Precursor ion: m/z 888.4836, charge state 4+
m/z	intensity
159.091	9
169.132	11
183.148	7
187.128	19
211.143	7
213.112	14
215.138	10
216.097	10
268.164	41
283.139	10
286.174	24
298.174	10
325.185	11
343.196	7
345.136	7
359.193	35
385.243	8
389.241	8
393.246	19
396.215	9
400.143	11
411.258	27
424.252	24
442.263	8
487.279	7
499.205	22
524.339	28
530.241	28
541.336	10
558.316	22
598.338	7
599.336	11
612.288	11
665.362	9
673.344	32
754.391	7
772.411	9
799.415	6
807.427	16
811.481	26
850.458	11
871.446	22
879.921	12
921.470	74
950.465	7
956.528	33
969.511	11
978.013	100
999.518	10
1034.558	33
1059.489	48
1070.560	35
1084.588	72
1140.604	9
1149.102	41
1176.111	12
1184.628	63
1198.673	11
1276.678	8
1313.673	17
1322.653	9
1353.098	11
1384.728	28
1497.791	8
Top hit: VSVVGVGNVGMAIAQTILTQDLADEIALVDAKPDK [very strong]
Modified residues: none; Theoretical neutral mass: 3549.8964 Da; Mass error: +2.5 ppm; Share of listed intensity explained: 62%; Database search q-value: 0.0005; Precursor neutral mass: 3549.905 Da
Fragment ions: [(215.138, "TI internal"), (268.164, "b3-H2O"), (286.174, "b3"), (325.185, "QTI-H2O internal"), (343.196, "QTI internal"), (345.136, "TQD internal"), (359.193, "y3"), (385.243, "b4"), (424.252, "b5-H2O"), (442.263, "b5"), (487.279, "y4"), (541.336, "b6"), (558.316, "y5"), (673.344, "y6"), (754.391, "y7-H2O"), (772.411, "y7"), (811.481, "b9"), (850.458, "b10-H2O"), (921.470, "y17^2+"), (956.528, "y9"), (969.511, "y18-NH3^2+"), (978.013, "y18^2+"), (999.518, "b11"), (1034.558, "y19^2+"), (1070.560, "b12"), (1140.604, "y21-NH3^2+"), (1149.102, "y21^2+"), (1176.111, "y22-NH3^2+"), (1184.628, "y22^2+"), (1198.673, "y11"), (1276.678, "y24^2+"), (1313.673, "y12"), (1384.728, "y13"), (1497.791, "y14")]

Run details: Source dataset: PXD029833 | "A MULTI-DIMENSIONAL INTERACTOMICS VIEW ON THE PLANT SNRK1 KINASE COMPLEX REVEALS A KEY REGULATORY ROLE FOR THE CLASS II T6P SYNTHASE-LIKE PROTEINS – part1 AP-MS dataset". Species sampled: Arabidopsis thaliana. Protease for the digest: trypsin.